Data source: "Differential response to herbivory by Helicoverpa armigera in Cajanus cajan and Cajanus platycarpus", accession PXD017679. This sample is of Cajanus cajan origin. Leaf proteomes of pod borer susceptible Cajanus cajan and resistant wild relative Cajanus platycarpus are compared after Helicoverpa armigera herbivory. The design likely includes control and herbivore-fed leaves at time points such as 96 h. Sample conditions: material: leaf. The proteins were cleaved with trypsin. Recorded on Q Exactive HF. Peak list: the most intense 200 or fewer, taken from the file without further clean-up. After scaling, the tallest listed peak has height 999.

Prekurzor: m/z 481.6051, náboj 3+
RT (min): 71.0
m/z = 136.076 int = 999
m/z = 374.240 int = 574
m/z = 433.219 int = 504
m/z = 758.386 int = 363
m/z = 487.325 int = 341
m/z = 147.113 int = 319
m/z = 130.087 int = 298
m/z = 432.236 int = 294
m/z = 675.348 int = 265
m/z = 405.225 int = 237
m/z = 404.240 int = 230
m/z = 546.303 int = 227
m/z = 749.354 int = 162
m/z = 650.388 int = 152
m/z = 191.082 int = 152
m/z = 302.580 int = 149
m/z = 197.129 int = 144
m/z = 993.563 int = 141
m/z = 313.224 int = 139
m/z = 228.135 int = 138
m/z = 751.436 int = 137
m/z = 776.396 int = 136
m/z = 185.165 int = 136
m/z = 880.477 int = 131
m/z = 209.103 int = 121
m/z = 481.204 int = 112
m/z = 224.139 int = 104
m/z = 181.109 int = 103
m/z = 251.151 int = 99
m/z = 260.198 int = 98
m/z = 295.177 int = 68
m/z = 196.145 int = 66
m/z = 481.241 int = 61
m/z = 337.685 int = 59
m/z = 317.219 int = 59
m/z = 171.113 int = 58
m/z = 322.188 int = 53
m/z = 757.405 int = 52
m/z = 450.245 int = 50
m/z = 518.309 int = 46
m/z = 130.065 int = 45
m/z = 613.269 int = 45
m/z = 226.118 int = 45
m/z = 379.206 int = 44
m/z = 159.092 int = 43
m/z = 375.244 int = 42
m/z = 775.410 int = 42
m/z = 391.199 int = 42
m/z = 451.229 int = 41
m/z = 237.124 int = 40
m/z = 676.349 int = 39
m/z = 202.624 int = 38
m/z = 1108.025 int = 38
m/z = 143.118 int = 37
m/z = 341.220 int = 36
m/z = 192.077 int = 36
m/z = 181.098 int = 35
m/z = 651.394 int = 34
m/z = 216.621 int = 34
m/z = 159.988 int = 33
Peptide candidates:
1) QLAHLETYLGGIK 99%
PTMs: none | Chemical formula: C66H107N17O19 | Matched intensity: 71% | Bond coverage: 9 of 12 | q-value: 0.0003 | Protein: Small ribosomal subunit protein uS2c (rps2, A0A1D8DAR5) | Residues: 144-156 | Observed mass: 1441.793 Da
Assignments: y1-17 at 130.087 | immonium Y at 136.076 | int. LG-28 at 143.118 | y1 at 147.113 | int. LG at 171.113 | int. AH-28 at 181.109 | int. AH at 209.103 | b4-18^2+ at 216.621 | b2-18 at 224.139 | int. LGG at 228.135 | int. HL at 251.151 | y2 at 260.198 | b3-18 at 295.177 | y3 at 317.219 | int. LAH at 322.188 | b6-18^2+ at 337.685 | int. LGGI at 341.220 | y4 at 374.240 | y4 M+1 at 375.244 | int. YLGG at 391.199 | b4-18 at 432.236 | b4-17 at 433.219 | b4 at 450.245 | int. AHLE at 451.229 | int. HLET at 481.241 | y5 at 487.325 | b5-17 at 546.303 | y6 at 650.388 | y6 M+1 at 651.394 | b6-17 at 675.348 | b6-17 M+1 at 676.349 | y7 at 751.436 | b7-18 at 775.410 | b7-17 at 776.396 | y8 at 880.477 | y9 at 993.563